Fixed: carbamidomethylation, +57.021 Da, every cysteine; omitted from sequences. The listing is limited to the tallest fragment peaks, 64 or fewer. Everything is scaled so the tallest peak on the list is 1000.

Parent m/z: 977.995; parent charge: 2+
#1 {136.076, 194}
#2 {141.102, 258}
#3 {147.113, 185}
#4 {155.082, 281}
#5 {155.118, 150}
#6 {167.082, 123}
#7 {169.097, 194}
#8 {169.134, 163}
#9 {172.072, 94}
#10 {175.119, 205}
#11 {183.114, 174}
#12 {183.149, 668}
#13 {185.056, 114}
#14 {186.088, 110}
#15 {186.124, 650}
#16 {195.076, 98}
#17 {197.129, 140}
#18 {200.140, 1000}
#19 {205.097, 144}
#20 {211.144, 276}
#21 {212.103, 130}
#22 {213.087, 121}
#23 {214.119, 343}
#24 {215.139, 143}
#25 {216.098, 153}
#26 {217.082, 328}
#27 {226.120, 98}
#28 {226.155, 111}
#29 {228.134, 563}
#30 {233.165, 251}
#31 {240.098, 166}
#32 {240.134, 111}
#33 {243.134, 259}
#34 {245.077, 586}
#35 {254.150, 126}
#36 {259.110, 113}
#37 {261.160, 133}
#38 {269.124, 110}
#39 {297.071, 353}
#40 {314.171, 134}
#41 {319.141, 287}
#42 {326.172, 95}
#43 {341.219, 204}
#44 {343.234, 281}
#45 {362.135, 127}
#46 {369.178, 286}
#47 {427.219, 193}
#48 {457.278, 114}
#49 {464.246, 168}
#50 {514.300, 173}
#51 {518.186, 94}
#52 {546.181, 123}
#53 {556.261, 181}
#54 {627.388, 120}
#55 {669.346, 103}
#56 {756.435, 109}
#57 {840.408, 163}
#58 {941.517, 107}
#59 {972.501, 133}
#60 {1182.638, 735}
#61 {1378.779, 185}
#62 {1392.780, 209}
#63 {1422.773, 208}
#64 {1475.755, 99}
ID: DEFGNPIPLTDELGNPVK - 0.99
Mods: none | Formula: C87H135N21O30 | Calculated mass: 1953.9684 Da | Backbone bonds with an ion: 10 of 17 | Precursor neutral mass: 1953.975 Da
Peak assignments: {"y11+": 1182.638, "b2+": 245.077, "a2+": 217.082, "internal-FGN": 319.141, "y3+": 343.234, "y13+": 1392.780, "internal-PLTD": 427.219, "y1+": 147.113, "internal-PLTDE": 556.261, "y5+": 514.300, "y9+": 972.501, "b5-NH3+": 546.181, "y6+": 627.388, "y4+": 457.278, "internal-GNP": 269.124, "y7+": 756.435, "internal-PLTDEL": 669.346}

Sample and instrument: Protease: trypsin. Fragmentation type: HCD.